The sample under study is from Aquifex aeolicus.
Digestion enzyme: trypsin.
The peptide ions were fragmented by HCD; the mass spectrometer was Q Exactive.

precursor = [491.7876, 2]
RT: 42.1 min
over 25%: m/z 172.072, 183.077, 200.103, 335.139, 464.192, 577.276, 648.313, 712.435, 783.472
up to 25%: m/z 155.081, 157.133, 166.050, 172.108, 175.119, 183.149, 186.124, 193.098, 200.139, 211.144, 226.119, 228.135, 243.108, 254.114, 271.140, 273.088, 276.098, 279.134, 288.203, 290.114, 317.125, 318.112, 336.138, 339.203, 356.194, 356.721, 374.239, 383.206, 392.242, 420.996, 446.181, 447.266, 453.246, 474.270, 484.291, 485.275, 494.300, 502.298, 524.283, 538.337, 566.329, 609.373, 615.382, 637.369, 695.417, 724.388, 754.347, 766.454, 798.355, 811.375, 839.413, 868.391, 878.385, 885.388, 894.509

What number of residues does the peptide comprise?
Residues: 9.

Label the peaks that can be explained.
y3 at 374.24; y4 at 502.30; y5 at 615.38; y6 at 712.44; y6²⁺ at 356.72; y7 at 783.47; y7²⁺ at 392.24; b2 at 200.10; b3 at 271.14; y4-H2O at 484.29; y4-NH3 at 485.28; y8-NH3 at 894.51; b2-NH3 at 183.08; b3-NH3 at 254.11; a2 at 172.11; int. PI-CO at 183.15; int. NI-CO at 200.14; int. PI at 211.14; int. NI at 228.14; int. QN at 243.11; int. PIQ at 339.20; int. IQN at 356.19; int. PIQN at 453.25; int. PIQNI at 566.33

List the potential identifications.
1. AQAPIQNIK: 99%